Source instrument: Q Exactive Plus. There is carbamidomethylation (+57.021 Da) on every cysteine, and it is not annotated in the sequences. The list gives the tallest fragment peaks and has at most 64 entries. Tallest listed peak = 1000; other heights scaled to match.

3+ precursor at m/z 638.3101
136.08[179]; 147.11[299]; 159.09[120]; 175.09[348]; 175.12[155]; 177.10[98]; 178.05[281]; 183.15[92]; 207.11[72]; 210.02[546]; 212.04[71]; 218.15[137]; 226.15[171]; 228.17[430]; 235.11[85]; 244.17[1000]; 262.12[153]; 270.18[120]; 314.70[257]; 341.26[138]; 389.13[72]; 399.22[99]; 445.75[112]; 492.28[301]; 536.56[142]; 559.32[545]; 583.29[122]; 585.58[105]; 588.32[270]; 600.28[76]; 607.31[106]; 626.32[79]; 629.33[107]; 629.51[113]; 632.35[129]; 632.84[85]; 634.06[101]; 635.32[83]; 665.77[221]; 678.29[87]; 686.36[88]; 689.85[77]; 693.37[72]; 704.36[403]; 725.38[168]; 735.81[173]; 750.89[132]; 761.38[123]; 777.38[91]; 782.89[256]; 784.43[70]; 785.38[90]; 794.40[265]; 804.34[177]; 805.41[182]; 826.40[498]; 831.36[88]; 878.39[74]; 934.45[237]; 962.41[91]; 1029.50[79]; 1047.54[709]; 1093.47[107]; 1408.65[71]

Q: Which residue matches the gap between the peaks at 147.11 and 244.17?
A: A difference of 97.06 is observed; it matches proline (P), residue mass 97.05.

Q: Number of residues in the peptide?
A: Residues: 18.

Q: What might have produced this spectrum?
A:
- GGFSDADVKM(ox)KSDPFAPK (near certain, 99%)

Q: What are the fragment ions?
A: 244.17 is y2, 559.32 is y5, 826.40 is y15++, 147.11 is y1, 794.40 is y15-CH4SO++, 782.89 is y14++, 226.15 is y2-H2O, 725.38 is y13++, 262.12 is b3, 750.89 is y14-CH4SO++, 761.38 is y7, 689.85 is y12++, 693.37 is y13-CH4SO++, 389.13 is int(SDAD)

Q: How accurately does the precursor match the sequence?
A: The m/z should be 638.3085 in theory, so the error is +2.5 ppm.